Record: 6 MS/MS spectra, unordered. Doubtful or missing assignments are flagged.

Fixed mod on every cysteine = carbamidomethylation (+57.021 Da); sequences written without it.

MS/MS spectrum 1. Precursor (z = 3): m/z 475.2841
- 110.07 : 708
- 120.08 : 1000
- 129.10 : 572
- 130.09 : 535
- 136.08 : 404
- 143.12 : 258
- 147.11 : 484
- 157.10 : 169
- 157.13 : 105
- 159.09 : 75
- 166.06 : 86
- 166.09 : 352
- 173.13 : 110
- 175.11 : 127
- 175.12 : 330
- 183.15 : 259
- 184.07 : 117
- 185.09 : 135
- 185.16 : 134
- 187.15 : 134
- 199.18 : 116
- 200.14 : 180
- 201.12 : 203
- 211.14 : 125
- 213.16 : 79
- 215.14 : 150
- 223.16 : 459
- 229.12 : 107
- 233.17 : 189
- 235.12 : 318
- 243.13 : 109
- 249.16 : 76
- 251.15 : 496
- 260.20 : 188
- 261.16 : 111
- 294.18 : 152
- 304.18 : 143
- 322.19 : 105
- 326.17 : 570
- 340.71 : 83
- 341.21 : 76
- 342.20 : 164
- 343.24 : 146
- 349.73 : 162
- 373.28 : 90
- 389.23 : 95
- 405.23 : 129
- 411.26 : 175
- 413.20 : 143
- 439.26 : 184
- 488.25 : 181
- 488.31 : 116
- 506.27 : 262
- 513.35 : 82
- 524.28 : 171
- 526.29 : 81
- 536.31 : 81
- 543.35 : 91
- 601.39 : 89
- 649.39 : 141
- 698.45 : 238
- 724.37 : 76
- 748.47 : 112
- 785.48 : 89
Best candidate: HIATTLSPIDILK at M+2
Assignment confidence: secure
Close rivals: none close
Annotated peaks:
- 110.07 : 708 <imm(H)>
- 120.08 : 1000 <?>
- 129.10 : 572 <y1-H2O>
- 130.09 : 535 <y1-NH3>
- 136.08 : 404 <?>
- 143.12 : 258 <?>
- 147.11 : 484 <y1>
- 157.10 : 169 <?>
- 157.13 : 105 <?>
- 159.09 : 75 <?>
- 166.06 : 86 <?>
- 166.09 : 352 <?>
- 173.13 : 110 <?>
- 175.11 : 127 <?>
- 175.12 : 330 <?>
- 183.15 : 259 <?>
- 184.07 : 117 <?>
- 185.09 : 135 <?>
- 185.16 : 134 <?>
- 187.15 : 134 <y3^2+>
- 199.18 : 116 <?>
- 200.14 : 180 <?>
- 201.12 : 203 <?>
- 211.14 : 125 <?>
- 213.16 : 79 <?>
- 215.14 : 150 <?>
- 223.16 : 459 <a2>
- 229.12 : 107 <?>
- 233.17 : 189 <?>
- 235.12 : 318 <?>
- 243.13 : 109 <?>
- 249.16 : 76 <?>
- 251.15 : 496 <b2>
- 260.20 : 188 <y2>
- 261.16 : 111 <?>
- 294.18 : 152 <?>
- 304.18 : 143 <b3-H2O>
- 322.19 : 105 <b3>
- 326.17 : 570 <PID internal>
- 340.71 : 83 <?>
- 341.21 : 76 <y6-NH3^2+>
- 342.20 : 164 <IDI internal>
- 343.24 : 146 <?>
- 349.73 : 162 <y6^2+>
- 373.28 : 90 <y3>
- 389.23 : 95 <?>
- 405.23 : 129 <b4-H2O>
- 411.26 : 175 <LSPI internal>
- 413.20 : 143 <SPID internal>
- 439.26 : 184 <PIDI internal>
- 488.25 : 181 <?>
- 488.31 : 116 <y4>
- 506.27 : 262 <b5-H2O>
- 513.35 : 82 <?>
- 524.28 : 171 <b5>
- 526.29 : 81 <?>
- 536.31 : 81 <?>
- 543.35 : 91 <?>
- 601.39 : 89 <y5>
- 649.39 : 141 <?>
- 698.45 : 238 <y6>
- 724.37 : 76 <?>
- 748.47 : 112 <?>
- 785.48 : 89 <y7>

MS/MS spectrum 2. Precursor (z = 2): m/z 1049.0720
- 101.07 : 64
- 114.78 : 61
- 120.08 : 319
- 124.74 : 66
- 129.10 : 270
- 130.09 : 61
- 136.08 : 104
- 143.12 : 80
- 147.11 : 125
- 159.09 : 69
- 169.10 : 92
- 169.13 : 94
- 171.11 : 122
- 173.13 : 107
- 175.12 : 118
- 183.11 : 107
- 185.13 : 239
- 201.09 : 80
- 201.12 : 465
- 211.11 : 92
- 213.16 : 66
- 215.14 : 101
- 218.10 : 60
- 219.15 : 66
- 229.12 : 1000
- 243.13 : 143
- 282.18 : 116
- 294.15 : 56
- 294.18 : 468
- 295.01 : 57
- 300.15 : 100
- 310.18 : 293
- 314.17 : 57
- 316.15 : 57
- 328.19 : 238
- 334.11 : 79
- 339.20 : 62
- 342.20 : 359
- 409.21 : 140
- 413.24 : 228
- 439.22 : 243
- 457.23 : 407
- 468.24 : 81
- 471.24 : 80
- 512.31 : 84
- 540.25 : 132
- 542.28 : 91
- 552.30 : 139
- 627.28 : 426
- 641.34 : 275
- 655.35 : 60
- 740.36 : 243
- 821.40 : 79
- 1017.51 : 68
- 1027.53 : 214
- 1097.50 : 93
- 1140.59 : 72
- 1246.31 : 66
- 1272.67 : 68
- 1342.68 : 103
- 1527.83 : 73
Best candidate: EVVELAITTLSTVLSMDFK at M+1
Assignment confidence: secure
Close rivals: none close
Annotated peaks:
- 101.07 : 64 <?>
- 114.78 : 61 <?>
- 120.08 : 319 <imm(F)>
- 124.74 : 66 <?>
- 129.10 : 270 <y1-H2O>
- 130.09 : 61 <y1-NH3>
- 136.08 : 104 <?>
- 143.12 : 80 <?>
- 147.11 : 125 <y1>
- 159.09 : 69 <?>
- 169.10 : 92 <?>
- 169.13 : 94 <?>
- 171.11 : 122 <?>
- 173.13 : 107 <?>
- 175.12 : 118 <?>
- 183.11 : 107 <?>
- 185.13 : 239 <LA internal>
- 201.09 : 80 <?>
- 201.12 : 465 <a2>
- 211.11 : 92 <b2-H2O>
- 213.16 : 66 <?>
- 215.14 : 101 <IT internal>
- 218.10 : 60 <?>
- 219.15 : 66 <?>
- 229.12 : 1000 <b2>
- 243.13 : 143 <EL internal>
- 282.18 : 116 <?>
- 294.15 : 56 <?>
- 294.18 : 468 <y2>
- 295.01 : 57 <?>
- 300.15 : 100 <?>
- 310.18 : 293 <b3-H2O>
- 314.17 : 57 <?>
- 316.15 : 57 <?>
- 328.19 : 238 <b3>
- 334.11 : 79 <SMD internal>
- 339.20 : 62 <?>
- 342.20 : 359 <VEL internal>
- 409.21 : 140 <y3>
- 413.24 : 228 <VELA internal>
- 439.22 : 243 <b4-H2O>
- 457.23 : 407 <b4>
- 468.24 : 81 <?>
- 471.24 : 80 <?>
- 512.31 : 84 <?>
- 540.25 : 132 <y4>
- 542.28 : 91 <?>
- 552.30 : 139 <b5-H2O>
- 627.28 : 426 <y5>
- 641.34 : 275 <b6>
- 655.35 : 60 <?>
- 740.36 : 243 <y6>
- 821.40 : 79 <?>
- 1017.51 : 68 <?>
- 1027.53 : 214 <y9>
- 1097.50 : 93 <?>
- 1140.59 : 72 <y10>
- 1246.31 : 66 <?>
- 1272.67 : 68 <?>
- 1342.68 : 103 <y12>
- 1527.83 : 73 <?>

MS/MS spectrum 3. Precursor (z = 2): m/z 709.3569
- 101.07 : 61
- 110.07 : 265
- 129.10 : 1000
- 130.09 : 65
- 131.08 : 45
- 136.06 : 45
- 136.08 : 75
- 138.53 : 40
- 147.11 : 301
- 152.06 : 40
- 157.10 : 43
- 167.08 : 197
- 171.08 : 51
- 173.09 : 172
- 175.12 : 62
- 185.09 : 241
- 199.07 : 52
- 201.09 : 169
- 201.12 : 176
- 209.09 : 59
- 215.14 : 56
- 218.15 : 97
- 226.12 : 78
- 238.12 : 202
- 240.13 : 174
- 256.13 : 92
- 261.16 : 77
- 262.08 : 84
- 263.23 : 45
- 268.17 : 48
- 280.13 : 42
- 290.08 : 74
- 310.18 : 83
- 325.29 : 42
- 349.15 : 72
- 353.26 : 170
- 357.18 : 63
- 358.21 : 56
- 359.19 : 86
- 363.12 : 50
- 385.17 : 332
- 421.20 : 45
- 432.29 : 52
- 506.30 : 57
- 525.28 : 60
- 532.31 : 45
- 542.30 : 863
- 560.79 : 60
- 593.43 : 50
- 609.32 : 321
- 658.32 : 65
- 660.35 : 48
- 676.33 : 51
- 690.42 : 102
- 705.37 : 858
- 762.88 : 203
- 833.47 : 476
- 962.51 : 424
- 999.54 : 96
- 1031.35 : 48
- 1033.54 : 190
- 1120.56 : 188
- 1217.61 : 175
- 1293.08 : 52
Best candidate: EAPSAEKYPNAAR[Methyl]
Assignment confidence: outside chance
Close rivals: none close
Annotated peaks:
- 101.07 : 61 <?>
- 110.07 : 265 <?>
- 129.10 : 1000 <?>
- 130.09 : 65 <?>
- 131.08 : 45 <?>
- 136.06 : 45 <?>
- 136.08 : 75 <imm(Y)>
- 138.53 : 40 <?>
- 147.11 : 301 <?>
- 152.06 : 40 <?>
- 157.10 : 43 <PS-CO internal>
- 167.08 : 197 <PS-H2O internal>
- 171.08 : 51 <?>
- 173.09 : 172 <a2>
- 175.12 : 62 <?>
- 185.09 : 241 <PS internal>
- 199.07 : 52 <?>
- 201.09 : 169 <b2>
- 201.12 : 176 <?>
- 209.09 : 59 <?>
- 215.14 : 56 <?>
- 218.15 : 97 <?>
- 226.12 : 78 <?>
- 238.12 : 202 <APS-H2O internal>
- 240.13 : 174 <?>
- 256.13 : 92 <APS internal>
- 261.16 : 77 <?>
- 262.08 : 84 <?>
- 263.23 : 45 <?>
- 268.17 : 48 <?>
- 280.13 : 42 <b3-H2O>
- 290.08 : 74 <?>
- 310.18 : 83 <?>
- 325.29 : 42 <?>
- 349.15 : 72 <?>
- 353.26 : 170 <?>
- 357.18 : 63 <b7^2+>
- 358.21 : 56 <?>
- 359.19 : 86 <?>
- 363.12 : 50 <?>
- 385.17 : 332 <b4>
- 421.20 : 45 <?>
- 432.29 : 52 <?>
- 506.30 : 57 <?>
- 525.28 : 60 <y5-NH3>
- 532.31 : 45 <?>
- 542.30 : 863 <y5>
- 560.79 : 60 <y10^2+>
- 593.43 : 50 <?>
- 609.32 : 321 <y11^2+>
- 658.32 : 65 <?>
- 660.35 : 48 <?>
- 676.33 : 51 <PSAEKY internal>
- 690.42 : 102 <?>
- 705.37 : 858 <y6>
- 762.88 : 203 <?>
- 833.47 : 476 <y7>
- 962.51 : 424 <y8>
- 999.54 : 96 <?>
- 1031.35 : 48 <?>
- 1033.54 : 190 <y9>
- 1120.56 : 188 <y10>
- 1217.61 : 175 <y11>
- 1293.08 : 52 <?>

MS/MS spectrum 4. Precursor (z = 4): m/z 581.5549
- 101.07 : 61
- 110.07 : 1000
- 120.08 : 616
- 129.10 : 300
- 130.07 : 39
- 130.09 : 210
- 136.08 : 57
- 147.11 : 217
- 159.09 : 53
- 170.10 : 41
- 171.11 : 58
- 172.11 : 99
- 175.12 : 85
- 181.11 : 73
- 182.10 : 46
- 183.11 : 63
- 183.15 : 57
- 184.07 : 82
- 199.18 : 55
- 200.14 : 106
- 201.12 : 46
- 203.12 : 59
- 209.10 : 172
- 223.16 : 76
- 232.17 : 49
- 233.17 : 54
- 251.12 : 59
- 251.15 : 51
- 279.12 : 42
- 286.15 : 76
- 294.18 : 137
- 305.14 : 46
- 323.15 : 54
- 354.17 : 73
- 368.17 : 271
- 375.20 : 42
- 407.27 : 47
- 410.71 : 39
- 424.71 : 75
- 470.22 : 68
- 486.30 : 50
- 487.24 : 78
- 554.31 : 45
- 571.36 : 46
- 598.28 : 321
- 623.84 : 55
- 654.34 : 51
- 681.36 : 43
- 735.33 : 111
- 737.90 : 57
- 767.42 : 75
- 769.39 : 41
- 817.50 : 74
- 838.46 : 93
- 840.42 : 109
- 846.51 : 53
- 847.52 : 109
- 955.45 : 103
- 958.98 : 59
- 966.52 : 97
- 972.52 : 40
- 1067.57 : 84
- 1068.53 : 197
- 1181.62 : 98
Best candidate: HANFQHILDAASRLPEDLFK at M+1
Assignment confidence: secure
Close rivals: none close
Annotated peaks:
- 101.07 : 61 <imm(Q)>
- 110.07 : 1000 <imm(H)>
- 120.08 : 616 <imm(F)>
- 129.10 : 300 <y1-H2O>
- 130.07 : 39 <?>
- 130.09 : 210 <y1-NH3>
- 136.08 : 57 <?>
- 147.11 : 217 <y1>
- 159.09 : 53 <?>
- 170.10 : 41 <?>
- 171.11 : 58 <?>
- 172.11 : 99 <?>
- 175.12 : 85 <?>
- 181.11 : 73 <a2>
- 182.10 : 46 <?>
- 183.11 : 63 <?>
- 183.15 : 57 <?>
- 184.07 : 82 <?>
- 199.18 : 55 <?>
- 200.14 : 106 <?>
- 201.12 : 46 <?>
- 203.12 : 59 <?>
- 209.10 : 172 <b2>
- 223.16 : 76 <HI-CO internal>
- 232.17 : 49 <?>
- 233.17 : 54 <?>
- 251.12 : 59 <?>
- 251.15 : 51 <HI internal>
- 279.12 : 42 <?>
- 286.15 : 76 <?>
- 294.18 : 137 <y2>
- 305.14 : 46 <b3-H2O>
- 323.15 : 54 <b3>
- 354.17 : 73 <?>
- 368.17 : 271 <b6^2+>
- 375.20 : 42 <?>
- 407.27 : 47 <y3>
- 410.71 : 39 <?>
- 424.71 : 75 <b7^2+>
- 470.22 : 68 <b4>
- 486.30 : 50 <?>
- 487.24 : 78 <?>
- 554.31 : 45 <?>
- 571.36 : 46 <?>
- 598.28 : 321 <b5>
- 623.84 : 55 <y11^2+>
- 654.34 : 51 <?>
- 681.36 : 43 <y12^2+>
- 735.33 : 111 <b6>
- 737.90 : 57 <y13^2+>
- 767.42 : 75 <?>
- 769.39 : 41 <?>
- 817.50 : 74 <?>
- 838.46 : 93 <?>
- 840.42 : 109 <?>
- 846.51 : 53 <?>
- 847.52 : 109 <?>
- 955.45 : 103 <?>
- 958.98 : 59 <?>
- 966.52 : 97 <?>
- 972.52 : 40 <?>
- 1067.57 : 84 <?>
- 1068.53 : 197 <?>
- 1181.62 : 98 <?>

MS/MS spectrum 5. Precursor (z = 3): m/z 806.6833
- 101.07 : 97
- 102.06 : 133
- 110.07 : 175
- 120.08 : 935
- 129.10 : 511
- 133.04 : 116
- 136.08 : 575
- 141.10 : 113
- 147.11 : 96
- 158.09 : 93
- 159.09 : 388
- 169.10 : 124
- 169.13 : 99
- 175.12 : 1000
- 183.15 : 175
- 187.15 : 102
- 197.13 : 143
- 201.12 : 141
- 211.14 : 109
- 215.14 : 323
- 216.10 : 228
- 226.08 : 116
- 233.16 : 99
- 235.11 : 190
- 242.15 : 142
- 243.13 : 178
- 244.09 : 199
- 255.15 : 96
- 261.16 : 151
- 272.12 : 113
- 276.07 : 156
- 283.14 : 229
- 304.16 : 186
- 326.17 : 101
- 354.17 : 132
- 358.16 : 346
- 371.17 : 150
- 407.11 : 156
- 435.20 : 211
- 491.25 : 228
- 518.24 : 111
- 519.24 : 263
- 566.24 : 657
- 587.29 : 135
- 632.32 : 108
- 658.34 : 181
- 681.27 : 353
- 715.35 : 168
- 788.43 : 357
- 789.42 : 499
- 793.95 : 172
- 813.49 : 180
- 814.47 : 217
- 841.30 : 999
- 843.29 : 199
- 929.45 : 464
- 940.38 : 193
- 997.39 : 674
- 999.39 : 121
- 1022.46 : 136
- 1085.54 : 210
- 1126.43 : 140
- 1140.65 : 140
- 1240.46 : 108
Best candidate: KGNTWAGVDFTNEGVCDMMER at M+1
Assignment confidence: secure
Close rivals: none close
Annotated peaks:
- 101.07 : 97 <?>
- 102.06 : 133 <imm(E)>
- 110.07 : 175 <?>
- 120.08 : 935 <imm(F)>
- 129.10 : 511 <?>
- 133.04 : 116 <imm(C(cam))>
- 136.08 : 575 <?>
- 141.10 : 113 <?>
- 147.11 : 96 <?>
- 158.09 : 93 <y1-NH3>
- 159.09 : 388 <imm(W)>
- 169.10 : 124 <b2-NH3>
- 169.13 : 99 <?>
- 175.12 : 1000 <y1>
- 183.15 : 175 <?>
- 187.15 : 102 <?>
- 197.13 : 143 <?>
- 201.12 : 141 <?>
- 211.14 : 109 <?>
- 215.14 : 323 <?>
- 216.10 : 228 <NT internal>
- 226.08 : 116 <NE-H2O internal>
- 233.16 : 99 <?>
- 235.11 : 190 <?>
- 242.15 : 142 <?>
- 243.13 : 178 <?>
- 244.09 : 199 <NE internal>
- 255.15 : 96 <?>
- 261.16 : 151 <?>
- 272.12 : 113 <GVD internal>
- 276.07 : 156 <CD internal>
- 283.14 : 229 <b3-NH3>
- 304.16 : 186 <y2>
- 326.17 : 101 <?>
- 354.17 : 132 <?>
- 358.16 : 346 <?>
- 371.17 : 150 <?>
- 407.11 : 156 <CDM internal>
- 435.20 : 211 <y3>
- 491.25 : 228 <?>
- 518.24 : 111 <?>
- 519.24 : 263 <?>
- 566.24 : 657 <y4>
- 587.29 : 135 <b5>
- 632.32 : 108 <?>
- 658.34 : 181 <b6>
- 681.27 : 353 <y5>
- 715.35 : 168 <b7>
- 788.43 : 357 <?>
- 789.42 : 499 <?>
- 793.95 : 172 <?>
- 813.49 : 180 <?>
- 814.47 : 217 <?>
- 841.30 : 999 <y6>
- 843.29 : 199 <?>
- 929.45 : 464 <b9>
- 940.38 : 193 <y7>
- 997.39 : 674 <y8>
- 999.39 : 121 <?>
- 1022.46 : 136 <?>
- 1085.54 : 210 <?>
- 1126.43 : 140 <y9>
- 1140.65 : 140 <?>
- 1240.46 : 108 <?>

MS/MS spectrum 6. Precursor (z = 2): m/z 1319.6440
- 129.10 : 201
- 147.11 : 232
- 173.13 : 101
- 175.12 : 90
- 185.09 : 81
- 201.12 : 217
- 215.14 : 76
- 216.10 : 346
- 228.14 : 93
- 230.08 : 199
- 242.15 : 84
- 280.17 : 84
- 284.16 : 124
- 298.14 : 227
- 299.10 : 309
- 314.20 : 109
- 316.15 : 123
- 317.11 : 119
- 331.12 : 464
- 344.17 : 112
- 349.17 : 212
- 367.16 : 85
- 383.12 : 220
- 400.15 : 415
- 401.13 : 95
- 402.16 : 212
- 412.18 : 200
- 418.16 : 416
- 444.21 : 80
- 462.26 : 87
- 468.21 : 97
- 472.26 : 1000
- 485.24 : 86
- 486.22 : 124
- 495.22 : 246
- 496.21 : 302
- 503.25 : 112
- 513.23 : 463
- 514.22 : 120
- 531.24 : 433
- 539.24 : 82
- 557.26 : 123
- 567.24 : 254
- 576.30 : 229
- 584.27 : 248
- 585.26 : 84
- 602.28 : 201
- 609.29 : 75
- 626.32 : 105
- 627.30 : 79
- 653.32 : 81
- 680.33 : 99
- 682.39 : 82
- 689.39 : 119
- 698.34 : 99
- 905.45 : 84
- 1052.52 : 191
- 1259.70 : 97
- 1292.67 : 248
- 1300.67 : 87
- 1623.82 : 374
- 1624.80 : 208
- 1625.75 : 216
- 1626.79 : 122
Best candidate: TNDSLIAPSIATNATDFSELNLSDK at M+1
Assignment confidence: probable
Close rivals: none close
Annotated peaks:
- 129.10 : 201 <y1-H2O>
- 147.11 : 232 <y1>
- 173.13 : 101 <?>
- 175.12 : 90 <?>
- 185.09 : 81 <?>
- 201.12 : 217 <?>
- 215.14 : 76 <?>
- 216.10 : 346 <b2>
- 228.14 : 93 <?>
- 230.08 : 199 <?>
- 242.15 : 84 <?>
- 280.17 : 84 <?>
- 284.16 : 124 <?>
- 298.14 : 227 <DSL-H2O internal>
- 299.10 : 309 <NDS-H2O internal>
- 314.20 : 109 <SLI internal>
- 316.15 : 123 <DSL internal>
- 317.11 : 119 <NDS internal>
- 331.12 : 464 <b3>
- 344.17 : 112 <?>
- 349.17 : 212 <y3>
- 367.16 : 85 <?>
- 383.12 : 220 <?>
- 400.15 : 415 <b4-H2O>
- 401.13 : 95 <b4-NH3>
- 402.16 : 212 <NATD internal>
- 412.18 : 200 <?>
- 418.16 : 416 <b4>
- 444.21 : 80 <SELN internal>
- 462.26 : 87 <y4>
- 468.21 : 97 <?>
- 472.26 : 1000 <?>
- 485.24 : 86 <?>
- 486.22 : 124 <?>
- 495.22 : 246 <?>
- 496.21 : 302 <?>
- 503.25 : 112 <a5>
- 513.23 : 463 <b5-H2O>
- 514.22 : 120 <b5-NH3>
- 531.24 : 433 <b5>
- 539.24 : 82 <?>
- 557.26 : 123 <?>
- 567.24 : 254 <?>
- 576.30 : 229 <y5>
- 584.27 : 248 <?>
- 585.26 : 84 <?>
- 602.28 : 201 <?>
- 609.29 : 75 <?>
- 626.32 : 105 <b6-H2O>
- 627.30 : 79 <b6-NH3>
- 653.32 : 81 <?>
- 680.33 : 99 <?>
- 682.39 : 82 <?>
- 689.39 : 119 <y6>
- 698.34 : 99 <b7-NH3>
- 905.45 : 84 <y8>
- 1052.52 : 191 <y9>
- 1259.70 : 97 <?>
- 1292.67 : 248 <?>
- 1300.67 : 87 <?>
- 1623.82 : 374 <?>
- 1624.80 : 208 <?>
- 1625.75 : 216 <y15>
- 1626.79 : 122 <?>

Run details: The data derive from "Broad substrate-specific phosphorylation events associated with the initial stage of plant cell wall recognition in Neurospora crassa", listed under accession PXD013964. Origin (species): Neurospora crassa. Sample conditions: strain: FGSC 2489; genotype: wild type; medium: Vogel's salts, pre-grown on 2% sucrose; treatment: cellobiose; dose: 0.5%; time: 2 minute. The peptides come from proteins digested with trypsin. Instrument | Q Exactive.